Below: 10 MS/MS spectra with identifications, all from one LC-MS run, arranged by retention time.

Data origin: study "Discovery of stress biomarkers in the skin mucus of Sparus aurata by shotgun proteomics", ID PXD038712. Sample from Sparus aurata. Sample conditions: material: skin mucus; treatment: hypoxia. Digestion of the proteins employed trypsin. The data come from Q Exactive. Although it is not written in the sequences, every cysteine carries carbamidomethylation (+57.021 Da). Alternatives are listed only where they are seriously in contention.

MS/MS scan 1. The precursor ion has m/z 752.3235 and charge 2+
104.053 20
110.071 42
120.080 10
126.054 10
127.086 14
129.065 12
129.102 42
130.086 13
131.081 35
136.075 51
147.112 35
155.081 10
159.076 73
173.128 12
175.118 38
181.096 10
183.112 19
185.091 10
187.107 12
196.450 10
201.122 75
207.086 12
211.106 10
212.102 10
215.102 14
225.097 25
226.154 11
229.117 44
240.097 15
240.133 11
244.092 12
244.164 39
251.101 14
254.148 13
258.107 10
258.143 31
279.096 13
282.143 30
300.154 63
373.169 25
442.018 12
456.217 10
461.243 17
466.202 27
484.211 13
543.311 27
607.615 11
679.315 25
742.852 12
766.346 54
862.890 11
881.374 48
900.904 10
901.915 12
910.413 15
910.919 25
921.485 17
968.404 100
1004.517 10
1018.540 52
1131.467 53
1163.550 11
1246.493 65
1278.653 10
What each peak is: 175.118 = y1 +R; 461.243 = y4 +SQA; 679.315 = y6 +SM; 766.346 = y7 +S; 881.374 = y8 +D; 968.404 = y9 +S; 1131.467 = y10 +Y; 1246.493 = y11 +D; 159.076 = b2 +SA; 258.143 = b3 +V; 373.169 = b4 +D; 240.133 = b3-H2O; 131.081 = a2; 187.107 = internal VD-CO; 215.102 = internal VD; 251.101 = internal YS; 279.096 = internal DY; 104.053 = imm M; 136.075 = imm Y
Candidates:
1. SAVDYSDSSMSQAR (99%)
Modified residues: none
Formula: C59H94N18O26S
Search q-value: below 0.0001
Protein's organism: Sparus aurata
Order not shown by the fragments: S1-A2, S9-M10, S11-A13

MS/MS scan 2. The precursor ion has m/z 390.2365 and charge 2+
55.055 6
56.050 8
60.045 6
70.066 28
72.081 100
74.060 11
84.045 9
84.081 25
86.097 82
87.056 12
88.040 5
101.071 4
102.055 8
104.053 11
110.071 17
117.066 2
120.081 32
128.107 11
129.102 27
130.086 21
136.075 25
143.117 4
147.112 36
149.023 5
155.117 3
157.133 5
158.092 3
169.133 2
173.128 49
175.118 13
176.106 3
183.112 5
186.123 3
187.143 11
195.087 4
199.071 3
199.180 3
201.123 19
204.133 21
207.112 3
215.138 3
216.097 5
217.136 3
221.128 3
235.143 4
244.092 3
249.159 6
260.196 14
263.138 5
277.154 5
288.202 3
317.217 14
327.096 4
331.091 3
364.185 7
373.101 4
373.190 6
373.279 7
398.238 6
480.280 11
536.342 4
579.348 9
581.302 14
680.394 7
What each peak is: 147.112 = y1 +K; 204.133 = y2 +G; 317.217 = y3 +L; 480.280 = y4 +Y; 579.348 = y5 +V; 680.394 = y6 +T; 201.123 = b2 +VT; 129.102 = y1-H2O; 130.086 = y1-NH3; 186.123 = y2-H2O; 183.112 = b2-H2O; 173.128 = a2; 235.143 = internal VY-CO; 249.159 = internal YL-CO; 263.138 = internal VY; 277.154 = internal YL; 364.185 = internal TVY; 72.081 = imm V; 74.060 = imm T; 84.081 = imm K-NH3; 86.097 = imm L/I; 136.075 = imm Y
Candidates:
1. VTVYLGK (99%)
Modified residues: none
Formula: C37H62N8O10
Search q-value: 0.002
Protein's organism: Sparus aurata
Order not shown by the fragments: none

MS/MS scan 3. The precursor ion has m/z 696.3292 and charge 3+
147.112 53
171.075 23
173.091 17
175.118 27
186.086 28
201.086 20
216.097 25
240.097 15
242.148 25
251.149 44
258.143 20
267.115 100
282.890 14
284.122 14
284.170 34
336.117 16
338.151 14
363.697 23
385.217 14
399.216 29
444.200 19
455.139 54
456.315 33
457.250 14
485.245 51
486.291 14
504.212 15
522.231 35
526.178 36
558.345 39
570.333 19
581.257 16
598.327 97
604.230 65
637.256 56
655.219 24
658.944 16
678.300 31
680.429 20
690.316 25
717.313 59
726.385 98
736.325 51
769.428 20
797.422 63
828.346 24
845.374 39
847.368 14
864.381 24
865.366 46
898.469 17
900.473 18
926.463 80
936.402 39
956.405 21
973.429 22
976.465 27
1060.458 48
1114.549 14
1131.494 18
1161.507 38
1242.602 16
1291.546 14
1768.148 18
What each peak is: 147.112 = y1 +K; 284.170 = y2 +H; 444.200 = y3 +C; 604.230 = y4 +C; 717.313 = y5 +L; 845.374 = y6 +Q; 973.429 = y7 +Q; 1060.458 = y8 +S; 1161.507 = y9 +T; 581.257 = y9++; 485.245 = b4; 598.327 = b5 +L; 726.385 = b6 +Q; 363.697 = b6++; 797.422 = b7 +A; 399.216 = b7++; 926.463 = b8 +E; 1114.549 = b10 +TS; 1242.602 = b11 +Q; 828.346 = y6-NH3; 956.405 = y7-NH3; 736.325 = y12-H2O++; 457.250 = a4; 570.333 = a5; 769.428 = a7; 898.469 = a8; 690.316 = precursor-H2O+++; 173.091 = internal AE-CO; 201.086 = internal AE; 216.097 = internal SQ; 242.148 = internal LQ
Candidates:
1. NRDVLQAETSQQLCCHK (99%)
Modified residues: only the fixed ones
Formula: C83H139N29O30S2
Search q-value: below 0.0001
Protein's organism: Sparus aurata
Order not shown by the fragments: N1-V4

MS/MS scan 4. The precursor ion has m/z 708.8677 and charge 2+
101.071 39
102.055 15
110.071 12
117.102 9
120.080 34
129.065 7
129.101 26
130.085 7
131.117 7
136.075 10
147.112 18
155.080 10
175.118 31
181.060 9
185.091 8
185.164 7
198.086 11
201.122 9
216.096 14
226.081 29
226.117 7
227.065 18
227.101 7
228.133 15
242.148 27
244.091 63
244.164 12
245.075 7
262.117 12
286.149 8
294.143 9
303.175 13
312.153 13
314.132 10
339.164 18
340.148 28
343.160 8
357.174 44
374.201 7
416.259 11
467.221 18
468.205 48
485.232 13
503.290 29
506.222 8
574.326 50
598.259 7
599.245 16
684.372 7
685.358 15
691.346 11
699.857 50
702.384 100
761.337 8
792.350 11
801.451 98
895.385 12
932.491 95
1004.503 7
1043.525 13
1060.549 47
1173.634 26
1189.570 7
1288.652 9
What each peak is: 175.118 = y1 +R; 303.175 = y2 +Q; 416.259 = y3 +I; 503.290 = y4 +S; 574.326 = y5 +A; 702.384 = y6 +Q; 801.451 = y7 +V; 932.491 = y8 +M; 1060.549 = y9 +Q; 1173.634 = y10 +L; 1288.652 = y11 +D; 244.091 = b2 +QD; 357.174 = b3 +L; 485.232 = b4 +Q; 286.149 = y2-NH3; 684.372 = y6-H2O; 685.358 = y6-NH3; 1043.525 = y9-NH3; 226.081 = b2-H2O; 227.065 = b2-NH3; 339.164 = b3-H2O; 340.148 = b3-NH3; 467.221 = b4-H2O; 468.205 = b4-NH3; 598.259 = b5-H2O; 599.245 = b5-NH3; 101.071 = a1; 216.096 = a2; 699.857 = precursor-H2O++; 201.122 = internal SI; 228.133 = internal VQ; 242.148 = internal LQ
Candidates:
1. QDLQMVQASIQR (99%)
Modified residues: none
Formula: C58H101N19O20S
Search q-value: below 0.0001
Protein's organism: Sparus aurata
Order not shown by the fragments: none

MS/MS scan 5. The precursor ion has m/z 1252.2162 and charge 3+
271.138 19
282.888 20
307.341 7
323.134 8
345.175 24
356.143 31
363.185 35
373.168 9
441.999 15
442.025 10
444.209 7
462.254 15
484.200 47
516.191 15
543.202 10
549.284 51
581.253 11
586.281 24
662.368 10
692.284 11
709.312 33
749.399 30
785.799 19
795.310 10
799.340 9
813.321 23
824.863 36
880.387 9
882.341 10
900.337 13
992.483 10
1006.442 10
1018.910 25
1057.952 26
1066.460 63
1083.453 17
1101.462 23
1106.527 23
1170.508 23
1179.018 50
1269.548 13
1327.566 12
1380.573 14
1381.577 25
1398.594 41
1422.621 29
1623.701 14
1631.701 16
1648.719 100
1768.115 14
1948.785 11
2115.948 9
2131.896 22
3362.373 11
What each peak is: 363.185 = y3 +ESK; 462.254 = y4 +V; 549.284 = y5 +S; 662.368 = y6 +L; 749.399 = y7 +S; 992.483 = y9 +NE; 1106.527 = y10 +N; 1422.621 = y13 +SND; 1648.719 = y15 +PE; 824.863 = y15++; 2131.896 = y19; 1066.460 = y19++; 1179.018 = y21++ +PQ; 271.138 = b3 +AAQ; 586.281 = b6 +LDS; 1101.462 = b11; 1269.548 = b13 +PA; 1398.594 = b14 +E; 1623.701 = b16 +PQ; 345.175 = y3-H2O; 1631.701 = y15-NH3; 880.387 = y16-NH3++; 1057.952 = y19-NH3++; 1170.508 = y21-NH3++; 1083.453 = b11-H2O; 1380.573 = b14-H2O; 1381.577 = b14-NH3; 356.143 = internal PEE; 444.209 = internal QLDS; 484.200 = internal QPEE; 516.191 = internal PTDDS; 543.202 = internal PESND; 581.253 = internal PQPEE; 709.312 = internal PQPEEQ
Candidates:
1. AAQLDSPTDDSPAEPQPEEQPESNDNNESLSVESK (90%)
Modified residues: none
Formula: C152H236N42O69
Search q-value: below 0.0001
Protein's organism: Sparus aurata
Order not shown by the fragments: A1-Q3, L4-S6, P7-S11, P12-A13, P15-Q16, P17-Q20, P21-E22, S23-D25, N27-E28, E33-K35

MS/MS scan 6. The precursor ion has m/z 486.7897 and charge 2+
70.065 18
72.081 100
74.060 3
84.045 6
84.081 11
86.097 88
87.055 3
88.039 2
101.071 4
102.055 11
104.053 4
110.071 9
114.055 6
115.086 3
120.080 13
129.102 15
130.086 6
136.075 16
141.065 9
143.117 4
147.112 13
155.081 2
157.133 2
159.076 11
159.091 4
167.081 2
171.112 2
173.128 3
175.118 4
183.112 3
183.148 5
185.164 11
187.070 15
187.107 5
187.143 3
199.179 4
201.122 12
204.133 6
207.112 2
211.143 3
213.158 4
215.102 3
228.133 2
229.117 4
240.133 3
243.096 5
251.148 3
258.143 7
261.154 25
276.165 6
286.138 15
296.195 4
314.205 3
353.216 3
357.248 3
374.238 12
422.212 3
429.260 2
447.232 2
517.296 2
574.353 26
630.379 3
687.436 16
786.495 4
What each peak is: 147.112 = y1 +K; 204.133 = y2 +G; 261.154 = y3 +G; 374.238 = y4 +I; 574.353 = y6 +SL; 687.436 = y7 +I; 187.070 = b2 +AD; 286.138 = b3 +V; 129.102 = y1-H2O; 130.086 = y1-NH3; 187.107 = y2-NH3; 159.076 = a2; 258.143 = a3; 143.117 = internal IG-CO; 171.112 = internal IG; 173.128 = internal IS-CO; 183.112 = internal IS-H2O; 185.164 = internal VI-CO; 201.122 = internal IS; 213.158 = internal VI; 215.102 = internal DV; 228.133 = internal IGG; 296.195 = internal ISL-H2O; 314.205 = internal ISL; 72.081 = imm V; 84.081 = imm K-NH3; 86.097 = imm L/I; 88.039 = imm D
Candidates:
1. ADVISLIGGK (99%)
Modified residues: none
Formula: C43H77N11O14
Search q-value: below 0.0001
Protein's organism: Sparus aurata
Order not shown by the fragments: A1-D2, S5-L6

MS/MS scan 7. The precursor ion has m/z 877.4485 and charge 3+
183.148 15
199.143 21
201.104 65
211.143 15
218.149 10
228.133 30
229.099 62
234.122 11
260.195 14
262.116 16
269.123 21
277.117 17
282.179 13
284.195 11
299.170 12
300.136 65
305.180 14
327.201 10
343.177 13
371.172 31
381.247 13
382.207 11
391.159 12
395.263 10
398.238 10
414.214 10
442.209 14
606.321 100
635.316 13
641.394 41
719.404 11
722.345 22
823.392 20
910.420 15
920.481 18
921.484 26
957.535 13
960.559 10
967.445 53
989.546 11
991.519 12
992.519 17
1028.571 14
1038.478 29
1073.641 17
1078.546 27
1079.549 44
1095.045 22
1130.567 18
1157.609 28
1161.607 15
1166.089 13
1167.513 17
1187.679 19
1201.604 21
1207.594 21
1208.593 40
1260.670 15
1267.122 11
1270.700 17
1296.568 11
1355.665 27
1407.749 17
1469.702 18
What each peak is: 260.195 = y2 +IK; 635.316 = y6; 722.345 = y7 +S; 823.392 = y8 +T; 910.420 = y9 +S; 967.445 = y10 +G; 1038.478 = y11 +A; 1167.513 = y12 +E; 1296.568 = y13 +E; 199.143 = b2 +VV; 327.201 = b4 +AG; 960.559 = b10; 1073.641 = b11 +I; 1187.679 = b12 +N; 1207.594 = y24-H2O++; 228.133 = internal VAG; 391.159 = internal NFE; 398.238 = internal LGNI
Candidates:
1. VVAGVLHLGNINFEEAGSTSGGCTIK (99%)
Modified residues: only the fixed ones
Formula: C113H184N32O38S
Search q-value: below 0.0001
Protein's organism: Sparus aurata
Order not shown by the fragments: A3-G4, V5-N10, G21-T24, I25-K26

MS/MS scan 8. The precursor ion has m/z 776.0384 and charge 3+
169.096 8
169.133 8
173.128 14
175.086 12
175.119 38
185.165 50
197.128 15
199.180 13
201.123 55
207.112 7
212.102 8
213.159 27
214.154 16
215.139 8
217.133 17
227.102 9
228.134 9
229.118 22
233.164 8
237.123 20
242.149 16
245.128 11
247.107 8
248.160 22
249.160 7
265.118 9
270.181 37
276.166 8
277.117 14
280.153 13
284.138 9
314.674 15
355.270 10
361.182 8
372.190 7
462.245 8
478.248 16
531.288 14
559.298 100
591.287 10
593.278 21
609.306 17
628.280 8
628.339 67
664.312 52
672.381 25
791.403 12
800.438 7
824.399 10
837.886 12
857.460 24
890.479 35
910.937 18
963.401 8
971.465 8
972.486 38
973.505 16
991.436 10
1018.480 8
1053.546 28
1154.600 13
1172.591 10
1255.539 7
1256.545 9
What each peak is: 248.160 = y2 +TK; 478.248 = y4 +TE; 593.278 = y5 +D; 664.312 = y6 +A; 890.479 = y8 +LL; 1053.546 = y9 +Y; 1154.600 = y10 +T; 242.149 = b2 +QL; 372.190 = b3-NH3; 991.436 = b9-H2O; 1255.539 = b11-H2O; 214.154 = a2; 1256.545 = b11-H2O 13C
Candidates:
1. QLFESESSTYTYLLADTETK (90%)
Modified residues: none
Formula: C103H156N22O39
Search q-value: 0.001
Protein's organism: Sparus aurata
Order not shown by the fragments: Q1-L2, F3-Y10, T17-E18, T19-K20

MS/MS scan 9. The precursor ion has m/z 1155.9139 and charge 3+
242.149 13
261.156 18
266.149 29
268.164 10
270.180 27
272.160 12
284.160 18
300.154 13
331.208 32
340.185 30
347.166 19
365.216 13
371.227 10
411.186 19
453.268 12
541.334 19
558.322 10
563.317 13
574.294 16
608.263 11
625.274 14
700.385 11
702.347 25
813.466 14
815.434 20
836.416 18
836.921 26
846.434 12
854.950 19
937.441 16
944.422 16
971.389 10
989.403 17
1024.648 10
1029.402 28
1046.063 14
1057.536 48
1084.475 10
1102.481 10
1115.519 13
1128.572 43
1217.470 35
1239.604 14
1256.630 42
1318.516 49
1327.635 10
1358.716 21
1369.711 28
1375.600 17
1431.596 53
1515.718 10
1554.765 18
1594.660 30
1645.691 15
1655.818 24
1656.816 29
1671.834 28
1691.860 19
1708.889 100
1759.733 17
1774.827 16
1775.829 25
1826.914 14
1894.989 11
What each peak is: 331.208 = y3 +GVR; 574.294 = y5 +QD; 702.347 = y6 +Q; 815.434 = y7 +L; 1057.536 = y9 +NQ; 1128.572 = y10 +A; 1256.630 = y11 +Q; 1369.711 = y12 +L; 1708.889 = y15 +PEI; 854.950 = y15++; 1894.989 = y17 +SV; 1046.063 = y19++ +PV; 989.403 = b9; 1102.481 = b10 +L; 1375.600 = b12 +CL; 1239.604 = y11-NH3; 1691.860 = y15-NH3; 846.434 = y15-NH3++; 971.389 = b9-H2O; 1084.475 = b10-H2O; 266.149 = internal PVS-H2O; 284.160 = internal PVS; 340.185 = internal PEI; 453.268 = internal PEIL
Candidates:
1. EEDTDLSQALCLPVSVPEILQANQLQQDGVR (90%)
Modified residues: only the fixed ones
Formula: C146H241N41O54S
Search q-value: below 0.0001
Protein's organism: Sparus aurata
Order not shown by the fragments: E1-A9, C11-L12, P13-V14, S15-V16, P17-I19, N23-Q24, Q27-D28, G29-R31
Probable co-eluting peptide: VAVITGITGQDGSYLAEFLLNK (2+, m/z 1155.13): 261.156 = y2; 270.180 = b3; 541.334 = b6; 1554.765 = y14; 1655.818 = y15

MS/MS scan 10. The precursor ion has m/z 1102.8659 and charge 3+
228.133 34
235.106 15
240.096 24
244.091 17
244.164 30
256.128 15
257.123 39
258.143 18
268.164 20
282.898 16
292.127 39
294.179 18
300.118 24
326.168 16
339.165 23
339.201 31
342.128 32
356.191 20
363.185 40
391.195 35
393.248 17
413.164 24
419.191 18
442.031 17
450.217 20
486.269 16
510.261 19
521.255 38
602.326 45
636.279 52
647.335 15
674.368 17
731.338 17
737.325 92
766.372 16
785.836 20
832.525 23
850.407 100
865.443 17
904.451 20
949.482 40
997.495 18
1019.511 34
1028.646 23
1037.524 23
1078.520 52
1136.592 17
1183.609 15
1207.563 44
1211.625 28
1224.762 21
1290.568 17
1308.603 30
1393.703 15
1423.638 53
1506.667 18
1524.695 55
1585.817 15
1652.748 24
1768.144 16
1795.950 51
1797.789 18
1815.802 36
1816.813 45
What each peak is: 363.185 = y3 +SEK; 450.217 = y4 +S; 521.255 = y5 +A; 636.279 = y6 +D; 737.325 = y7 +T; 850.407 = y8 +L; 949.482 = y9 +V; 1078.520 = y10 +E; 1207.563 = y11 +E; 1308.603 = y12 +T; 1423.638 = y13 +D; 1524.695 = y14 +T; 1652.748 = y15 +Q; 1815.802 = y16 +Y; 391.195 = b4; 865.443 = b8; 1037.524 = b10 +TA; 1136.592 = b11 +V; 258.143 = y2-H2O; 1506.667 = y14-H2O; 1797.789 = y16-H2O; 1019.511 = b10-H2O; 228.133 = internal VQ; 235.106 = internal SF; 257.123 = internal QQ; 292.127 = internal YQ; 356.191 = internal VQQ; 419.191 = internal FGVD; 1816.813 = y16 13C
Candidates:
1. VSFGVDFLTAVQQVYQTDTEEVLTDASSEK (99%)
Modified residues: none
Formula: C145H224N34O54
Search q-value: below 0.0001
Protein's organism: Sparus aurata
Order not shown by the fragments: V1-G4, V5-L8, T9-A10, Q12-V14, S28-K30